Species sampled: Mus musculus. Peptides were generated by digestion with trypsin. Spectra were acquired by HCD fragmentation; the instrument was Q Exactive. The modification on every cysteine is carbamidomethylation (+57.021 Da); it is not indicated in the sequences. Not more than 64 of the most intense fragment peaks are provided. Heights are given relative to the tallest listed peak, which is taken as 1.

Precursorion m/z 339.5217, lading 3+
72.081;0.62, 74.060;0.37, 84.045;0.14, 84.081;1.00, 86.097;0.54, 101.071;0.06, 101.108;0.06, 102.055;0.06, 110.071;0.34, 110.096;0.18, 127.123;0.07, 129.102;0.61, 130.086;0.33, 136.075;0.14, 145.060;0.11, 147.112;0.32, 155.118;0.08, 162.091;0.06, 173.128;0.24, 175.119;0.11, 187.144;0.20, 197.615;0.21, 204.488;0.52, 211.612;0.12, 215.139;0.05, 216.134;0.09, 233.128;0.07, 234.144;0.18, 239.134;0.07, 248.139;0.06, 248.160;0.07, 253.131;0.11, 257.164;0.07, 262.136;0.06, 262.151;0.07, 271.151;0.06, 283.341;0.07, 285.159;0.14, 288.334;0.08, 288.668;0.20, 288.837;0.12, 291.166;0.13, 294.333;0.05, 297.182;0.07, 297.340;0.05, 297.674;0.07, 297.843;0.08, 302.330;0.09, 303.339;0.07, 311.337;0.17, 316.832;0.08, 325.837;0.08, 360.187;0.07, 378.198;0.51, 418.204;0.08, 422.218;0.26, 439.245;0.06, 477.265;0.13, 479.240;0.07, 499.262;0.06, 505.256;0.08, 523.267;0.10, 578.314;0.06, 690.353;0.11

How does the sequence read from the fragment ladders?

Precursor m/z 339.5217 at 3+ works out to 1015.543 Da neutral mass.

Start at 19.018 (water plus a proton) and follow the y series from the C-terminus:
y1 147.112: +128.094 = K
y2 234.144: +87.032 = S
y3 291.166: +57.022 = G
y4 378.198: +87.032 = S
y5 477.265: +99.067 = V
y6 578.314: +101.049 = T
How far from the last y ion to MH+? 438.24 = an unassigned stretch

b ions read from the N-terminal end; the starting point is a proton (1.007):
b1 155.118: +154.111 = K with the terminal +26.02
b3 439.245: +284.127 = a gap (could be F + H, in either order)

From these steps alone: (+26.02)-K[284.127 Da]TVSGSK.

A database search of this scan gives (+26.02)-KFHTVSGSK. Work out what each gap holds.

284.127: FH, 284.127 by calculation
Calculated mass 1015.545 Da; observed 1015.543 Da.

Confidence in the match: strong
Matched peaks: immonium V = 72.08, y1++ = 74.06, immonium K-NH3 = 84.08, immonium K = 101.11, immonium H = 110.07, a1+ = 127.12, y1-H2O+ = 129.10, y1-NH3+ = 130.09, y1+ = 147.11, b1+ = 155.12, b3-NH3++ = 211.61, y2-H2O+ = 216.13, y2+ = 234.14, y5++ = 239.13, b4-NH3++ = 262.14, b2-NH3+ = 285.16, y3+ = 291.17, y4-H2O+ = 360.19, y4+ = 378.20, b3-NH3+ = 422.22, b3+ = 439.25, y5+ = 477.27, b4-NH3+ = 523.27, y6+ = 578.31